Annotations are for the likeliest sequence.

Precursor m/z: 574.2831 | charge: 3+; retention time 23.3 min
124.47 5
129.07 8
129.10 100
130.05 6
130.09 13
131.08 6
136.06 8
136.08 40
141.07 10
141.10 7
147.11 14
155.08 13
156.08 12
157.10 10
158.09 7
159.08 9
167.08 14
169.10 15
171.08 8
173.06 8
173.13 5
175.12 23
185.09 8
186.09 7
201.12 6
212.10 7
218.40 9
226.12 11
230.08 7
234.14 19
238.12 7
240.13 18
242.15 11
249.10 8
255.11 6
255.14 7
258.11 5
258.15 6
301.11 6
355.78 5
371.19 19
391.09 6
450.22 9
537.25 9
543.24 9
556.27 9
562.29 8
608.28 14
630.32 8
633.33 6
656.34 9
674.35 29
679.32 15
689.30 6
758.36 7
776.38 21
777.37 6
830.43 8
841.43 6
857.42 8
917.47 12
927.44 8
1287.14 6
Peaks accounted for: y1-H2O (129.10) | y1-NH3 (130.09) | y1 (147.11) | y2 (234.14) | int(PAA) (240.13) | y4 (450.22) | y5 (537.25) | int(PAASTD) (543.24) | b5-NH3 (556.27) | y6 (608.28) | b6-H2O (656.34) | b6 (674.35) | y7 (679.32) | y8-H2O (758.36) | y8 (776.38) | b9-H2O (927.44)
Best match: RTVTDTPSSPAASTDSK - confident, 99%
Modified residues: none | Formula: C69H117N21O30 | Theoretical neutral mass: 1719.8275 Da | Precursor mass error: -0.0 ppm | Cleavages seen: 8 of 16 | Neutral mass: 1719.827 Da | Order taken from the database: R1-T6, P7-S9, T14-D15

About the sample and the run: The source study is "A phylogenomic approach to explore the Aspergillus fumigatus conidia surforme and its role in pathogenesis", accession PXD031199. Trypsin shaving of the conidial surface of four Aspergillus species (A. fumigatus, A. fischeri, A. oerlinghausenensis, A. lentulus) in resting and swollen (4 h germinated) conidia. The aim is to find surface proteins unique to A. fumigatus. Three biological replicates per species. Cleaved with trypsin. MS used: Q Exactive HF.